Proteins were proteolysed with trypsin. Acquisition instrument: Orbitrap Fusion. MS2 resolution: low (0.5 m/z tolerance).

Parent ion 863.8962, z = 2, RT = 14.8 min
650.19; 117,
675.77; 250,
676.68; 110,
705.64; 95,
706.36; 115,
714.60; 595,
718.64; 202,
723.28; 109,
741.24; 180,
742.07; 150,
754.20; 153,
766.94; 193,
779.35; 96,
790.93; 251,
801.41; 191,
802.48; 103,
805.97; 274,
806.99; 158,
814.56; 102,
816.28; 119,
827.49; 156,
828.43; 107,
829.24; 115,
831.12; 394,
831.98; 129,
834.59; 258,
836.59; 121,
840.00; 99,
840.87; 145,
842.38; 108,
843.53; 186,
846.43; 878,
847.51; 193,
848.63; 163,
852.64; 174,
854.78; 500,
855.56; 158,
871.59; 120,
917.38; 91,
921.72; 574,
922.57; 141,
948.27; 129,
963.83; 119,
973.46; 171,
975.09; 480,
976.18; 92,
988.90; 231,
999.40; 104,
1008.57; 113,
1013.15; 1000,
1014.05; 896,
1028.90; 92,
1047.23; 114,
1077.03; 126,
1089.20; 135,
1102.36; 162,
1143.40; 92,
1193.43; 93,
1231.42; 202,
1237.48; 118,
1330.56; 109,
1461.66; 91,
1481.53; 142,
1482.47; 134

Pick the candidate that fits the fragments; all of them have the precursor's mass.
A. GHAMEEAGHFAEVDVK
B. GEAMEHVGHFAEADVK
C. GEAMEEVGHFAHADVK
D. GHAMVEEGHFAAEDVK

Answer: D

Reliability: firm
Fragment ions: 779.35 y7, 973.46 y9, 1102.36 y10, 1231.42 y11, 1330.56 y12, 1461.66 y13, 766.94 y14 2+, 754.20 b7, 948.27 b9, 1237.48 b12, 1481.53 b14, 854.78 p-H2O 2+, 1482.47 b14 13C